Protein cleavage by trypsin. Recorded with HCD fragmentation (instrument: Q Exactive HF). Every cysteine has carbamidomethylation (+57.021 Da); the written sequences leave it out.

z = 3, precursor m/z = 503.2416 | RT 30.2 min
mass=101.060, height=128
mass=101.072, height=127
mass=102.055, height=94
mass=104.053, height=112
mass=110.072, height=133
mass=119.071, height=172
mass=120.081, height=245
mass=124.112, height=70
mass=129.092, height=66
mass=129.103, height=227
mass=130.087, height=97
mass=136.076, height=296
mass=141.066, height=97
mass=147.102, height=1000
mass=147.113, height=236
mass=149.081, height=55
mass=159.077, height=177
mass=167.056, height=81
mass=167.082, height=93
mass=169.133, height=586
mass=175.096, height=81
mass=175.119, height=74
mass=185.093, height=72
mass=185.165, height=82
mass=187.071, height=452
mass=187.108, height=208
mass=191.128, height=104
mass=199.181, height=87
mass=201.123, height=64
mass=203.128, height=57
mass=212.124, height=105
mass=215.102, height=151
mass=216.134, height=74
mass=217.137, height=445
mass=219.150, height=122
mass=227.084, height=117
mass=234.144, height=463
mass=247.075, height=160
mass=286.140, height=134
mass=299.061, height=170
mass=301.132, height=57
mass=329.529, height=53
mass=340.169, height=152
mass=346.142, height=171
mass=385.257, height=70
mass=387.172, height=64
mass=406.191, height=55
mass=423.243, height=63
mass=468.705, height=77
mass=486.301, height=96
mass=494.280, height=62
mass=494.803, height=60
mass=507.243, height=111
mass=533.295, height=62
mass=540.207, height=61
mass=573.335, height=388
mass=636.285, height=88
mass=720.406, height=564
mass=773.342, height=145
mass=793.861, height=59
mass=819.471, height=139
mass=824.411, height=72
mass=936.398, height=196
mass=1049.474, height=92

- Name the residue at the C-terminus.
  Lysine, written K.

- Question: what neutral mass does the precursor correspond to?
  1506.703 Da, found by subtracting 1.00728 from the m/z and multiplying the difference by 3.

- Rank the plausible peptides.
  IMDVLYHETGDSK
Confidence: secure, 99%

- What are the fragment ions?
  imm E: 102.055
imm M: 104.053
imm H: 110.072
y(1)-H2O: 129.103
y(1)-NH3: 130.087
imm Y: 136.076
y(1): 147.113
y(2)-H2O: 216.134
a(2): 217.137
y(2): 234.144
int. MDV: 346.142
y(7)^2+: 387.172
y(4): 406.191
y(8)^2+: 468.705
y(5): 507.243
y(6): 636.285
y(7): 773.342
y(8): 936.398
y(9): 1049.474

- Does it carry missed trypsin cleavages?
  Count: 0.

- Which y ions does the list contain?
  y1, y2, y4, y5, y6, y7, y8 and y9.

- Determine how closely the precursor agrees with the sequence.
  Calculated m/z 503.2414 implies an error of +0.3 ppm.